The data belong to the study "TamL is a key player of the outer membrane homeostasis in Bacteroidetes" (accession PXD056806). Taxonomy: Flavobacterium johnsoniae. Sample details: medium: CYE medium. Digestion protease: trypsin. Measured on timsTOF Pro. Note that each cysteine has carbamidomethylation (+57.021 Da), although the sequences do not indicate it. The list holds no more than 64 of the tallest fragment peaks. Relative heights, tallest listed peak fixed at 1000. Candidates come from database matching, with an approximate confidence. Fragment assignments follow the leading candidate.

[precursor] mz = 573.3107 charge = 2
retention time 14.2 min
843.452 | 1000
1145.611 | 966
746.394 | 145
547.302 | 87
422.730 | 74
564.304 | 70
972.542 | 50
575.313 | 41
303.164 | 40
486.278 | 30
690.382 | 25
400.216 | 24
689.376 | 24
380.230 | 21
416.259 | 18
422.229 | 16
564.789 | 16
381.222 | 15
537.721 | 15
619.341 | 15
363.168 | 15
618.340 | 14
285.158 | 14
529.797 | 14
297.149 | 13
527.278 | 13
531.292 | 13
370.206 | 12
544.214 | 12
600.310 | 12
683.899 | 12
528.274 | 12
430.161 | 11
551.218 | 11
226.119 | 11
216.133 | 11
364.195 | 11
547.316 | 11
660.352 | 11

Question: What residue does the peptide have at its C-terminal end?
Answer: R (arginine).

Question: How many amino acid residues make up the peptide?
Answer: Number of residues: 11.

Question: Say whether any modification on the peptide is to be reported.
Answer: The answer is no.

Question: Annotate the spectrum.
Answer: y3 416.259 | y4 547.302 | y5 618.340 | y6 689.376 | y7 746.394 | y8 843.452 | y8^2+ 422.229 | y9^2+ 486.278 | y10^2+ 529.797 | b3 303.164 | b4 400.216 | b6 528.274 | b3-H2O 285.158 | p-H2O^2+ 564.304 | p-NH3^2+ 564.789 | p 1145.611 | int SK 216.133 | int PGA 226.119 | int SKPG 370.206

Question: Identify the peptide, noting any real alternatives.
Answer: SSKPGAAMQIR (99%)